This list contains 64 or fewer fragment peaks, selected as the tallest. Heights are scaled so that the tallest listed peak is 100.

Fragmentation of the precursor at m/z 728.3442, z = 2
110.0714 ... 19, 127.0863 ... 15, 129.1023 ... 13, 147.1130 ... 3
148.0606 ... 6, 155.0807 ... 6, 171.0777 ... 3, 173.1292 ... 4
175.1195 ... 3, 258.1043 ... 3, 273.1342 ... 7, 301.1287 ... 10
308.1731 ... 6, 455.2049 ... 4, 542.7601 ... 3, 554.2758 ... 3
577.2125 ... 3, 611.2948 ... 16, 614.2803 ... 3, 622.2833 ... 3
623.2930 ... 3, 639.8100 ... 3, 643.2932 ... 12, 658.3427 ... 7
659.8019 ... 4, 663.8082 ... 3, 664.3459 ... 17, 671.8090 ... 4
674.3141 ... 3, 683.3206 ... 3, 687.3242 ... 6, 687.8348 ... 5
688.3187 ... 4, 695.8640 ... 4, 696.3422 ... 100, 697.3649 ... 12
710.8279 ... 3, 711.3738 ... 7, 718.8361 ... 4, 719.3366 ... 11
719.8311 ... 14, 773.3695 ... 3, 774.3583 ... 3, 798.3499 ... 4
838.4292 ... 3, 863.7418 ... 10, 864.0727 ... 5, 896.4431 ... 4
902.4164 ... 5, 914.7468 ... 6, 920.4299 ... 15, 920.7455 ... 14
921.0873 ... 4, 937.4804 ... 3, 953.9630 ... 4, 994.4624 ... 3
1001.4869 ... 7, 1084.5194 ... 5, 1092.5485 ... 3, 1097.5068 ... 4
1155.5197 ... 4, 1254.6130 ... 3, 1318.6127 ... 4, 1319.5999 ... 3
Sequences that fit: {"LGHM(+15.99)VEDKM(+15.99)HAR": "99%"}
Matched intensity: 27% | Cleavages seen: 8 of 11 | Residues the ladder does not order: K8-A11
Peak identities:
110.0714 ... 19 <imm(H)>, 127.0863 ... 15 <none>, 129.1023 ... 13 <none>, 147.1130 ... 3 <none>
148.0606 ... 6 <none>, 155.0807 ... 6 <none>, 171.0777 ... 3 <none>, 173.1292 ... 4 <none>
175.1195 ... 3 <y1>, 258.1043 ... 3 <none>, 273.1342 ... 7 <none>, 301.1287 ... 10 <none>
308.1731 ... 6 <b3>, 455.2049 ... 4 <b4>, 542.7601 ... 3 <none>, 554.2758 ... 3 <b5>
577.2125 ... 3 <none>, 611.2948 ... 16 <y10-CH4SO^2+>, 614.2803 ... 3 <none>, 622.2833 ... 3 <none>
623.2930 ... 3 <none>, 639.8100 ... 3 <y11-CH4SO^2+>, 643.2932 ... 12 <y10^2+>, 658.3427 ... 7 <y5>
659.8019 ... 4 <none>, 663.8082 ... 3 <none>, 664.3459 ... 17 <none>, 671.8090 ... 4 <y11^2+>
674.3141 ... 3 <none>, 683.3206 ... 3 <b6>, 687.3242 ... 6 <none>, 687.8348 ... 5 <none>
688.3187 ... 4 <none>, 695.8640 ... 4 <none>, 696.3422 ... 100 <none>, 697.3649 ... 12 <none>
710.8279 ... 3 <none>, 711.3738 ... 7 <none>, 718.8361 ... 4 <none>, 719.3366 ... 11 <precursor-H2O^2+>
719.8311 ... 14 <precursor-NH3^2+>, 773.3695 ... 3 <y6>, 774.3583 ... 3 <none>, 798.3499 ... 4 <b7>
838.4292 ... 3 <none>, 863.7418 ... 10 <none>, 864.0727 ... 5 <none>, 896.4431 ... 4 <none>
902.4164 ... 5 <y7>, 914.7468 ... 6 <none>, 920.4299 ... 15 <none>, 920.7455 ... 14 <none>
921.0873 ... 4 <none>, 937.4804 ... 3 <none>, 953.9630 ... 4 <none>, 994.4624 ... 3 <none>
1001.4869 ... 7 <y8>, 1084.5194 ... 5 <y9-CH4SO>, 1092.5485 ... 3 <none>, 1097.5068 ... 4 <none>
1155.5197 ... 4 <none>, 1254.6130 ... 3 <none>, 1318.6127 ... 4 <none>, 1319.5999 ... 3 <none>

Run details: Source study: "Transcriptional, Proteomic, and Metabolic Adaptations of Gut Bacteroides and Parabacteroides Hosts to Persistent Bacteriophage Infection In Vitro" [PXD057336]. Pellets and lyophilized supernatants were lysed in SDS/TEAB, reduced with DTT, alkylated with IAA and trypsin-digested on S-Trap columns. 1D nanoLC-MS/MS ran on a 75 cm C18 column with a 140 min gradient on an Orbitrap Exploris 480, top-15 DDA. The digesting enzyme was trypsin. Tandem mass spectra were obtained on Orbitrap Exploris 480 by means of HCD fragmentation.